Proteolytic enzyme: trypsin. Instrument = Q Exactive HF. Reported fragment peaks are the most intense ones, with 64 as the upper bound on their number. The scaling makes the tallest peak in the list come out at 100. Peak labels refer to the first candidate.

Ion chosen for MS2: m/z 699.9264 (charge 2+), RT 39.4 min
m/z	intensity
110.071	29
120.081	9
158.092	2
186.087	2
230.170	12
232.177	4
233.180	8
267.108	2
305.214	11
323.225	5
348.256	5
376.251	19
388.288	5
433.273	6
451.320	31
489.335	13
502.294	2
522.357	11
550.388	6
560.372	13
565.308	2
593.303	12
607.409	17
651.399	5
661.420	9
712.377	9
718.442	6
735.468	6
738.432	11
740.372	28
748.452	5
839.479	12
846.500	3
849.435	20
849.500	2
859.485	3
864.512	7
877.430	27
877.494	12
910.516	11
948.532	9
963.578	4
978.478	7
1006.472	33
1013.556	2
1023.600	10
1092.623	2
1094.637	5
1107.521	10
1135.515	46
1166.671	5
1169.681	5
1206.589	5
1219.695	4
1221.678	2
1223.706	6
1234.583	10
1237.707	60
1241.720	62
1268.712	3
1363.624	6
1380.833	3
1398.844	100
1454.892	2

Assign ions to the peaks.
{"tag ion": 305.214, "a(1)": 348.256, "b(1)": 376.251, "y(1)": 451.320, "b(2)": 489.335, "y(2)": 522.357, "b(3)": 560.372, "y(3)": 651.399, "b(4)": 661.420, "y(4)": 738.432, "b(5)": 748.452, "y(5)": 839.479, "a(6)": 849.500, "b(6)-H2O": 859.485, "b(6)": 877.494, "y(6)": 910.516, "b(7)": 948.532, "y(7)": 1023.600, "prec": 1398.844}

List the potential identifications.
(tmtpro)-ALATSEAK(tmtpro), 99%
Probably co-isolated: (tmtpro)-QC(cam)FHEEVEQGVK(tmtpro), 3+, precursor 700.03. Ions: y(2) 550.388, b(2) 593.303, y(3) 607.409, y(4) 735.468, b(3) 740.372, y(5) 864.512, b(4) 877.430, y(6) 963.578, b(5) 1006.472, y(7) 1092.623, b(6) 1135.515, b(7) 1234.583, b(8) 1363.624